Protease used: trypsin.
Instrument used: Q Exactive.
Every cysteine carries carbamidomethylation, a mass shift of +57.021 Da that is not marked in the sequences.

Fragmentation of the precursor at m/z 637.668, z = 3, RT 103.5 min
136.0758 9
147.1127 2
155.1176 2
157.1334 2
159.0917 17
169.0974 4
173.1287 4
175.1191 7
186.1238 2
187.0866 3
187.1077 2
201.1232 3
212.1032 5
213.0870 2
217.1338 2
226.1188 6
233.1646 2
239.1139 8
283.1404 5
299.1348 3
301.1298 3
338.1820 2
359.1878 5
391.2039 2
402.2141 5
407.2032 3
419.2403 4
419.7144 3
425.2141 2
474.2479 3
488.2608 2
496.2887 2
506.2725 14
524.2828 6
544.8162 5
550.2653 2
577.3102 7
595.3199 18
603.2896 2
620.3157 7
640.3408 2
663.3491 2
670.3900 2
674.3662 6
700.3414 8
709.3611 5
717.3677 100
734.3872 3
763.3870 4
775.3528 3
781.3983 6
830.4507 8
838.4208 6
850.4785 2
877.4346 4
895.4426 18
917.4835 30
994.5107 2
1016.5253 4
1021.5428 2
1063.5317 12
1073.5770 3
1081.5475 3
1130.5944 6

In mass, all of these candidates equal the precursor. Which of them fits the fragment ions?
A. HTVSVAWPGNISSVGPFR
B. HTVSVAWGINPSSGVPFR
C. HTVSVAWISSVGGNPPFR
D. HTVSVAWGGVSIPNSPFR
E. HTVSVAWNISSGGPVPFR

Candidate D: HTVSVAWGGVSIPNSPFR.

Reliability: near certain
Peak identities: 175.1191 = y1; 419.2403 = y3; 506.2725 = y4; 620.3157 = y5; 717.3677 = y6; 359.1878 = y6++; 830.4507 = y7; 917.4835 = y8; 1073.5770 = y10; 1130.5944 = y11; 239.1139 = b2; 338.1820 = b3; 425.2141 = b4; 524.2828 = b5; 595.3199 = b6; 781.3983 = b7; 391.2039 = b7++; 838.4208 = b8; 419.7144 = b8++; 895.4426 = b9; 994.5107 = b10; 1081.5475 = b11; 402.2141 = y3-NH3; 488.2608 = y4-H2O; 603.2896 = y5-NH3; 700.3414 = y6-NH3; 407.2032 = b4-H2O; 577.3102 = b6-H2O; 763.3870 = b7-H2O; 877.4346 = b9-H2O; 1063.5317 = b11-H2O; 496.2887 = a5; 169.0974 = internal VS-H2O; 173.1287 = internal TV-CO; 187.1077 = internal VS; 201.1232 = internal TV; 212.1032 = internal PN; 299.1348 = internal PNS; 301.1298 = internal WGG; 159.0917 = Imm-W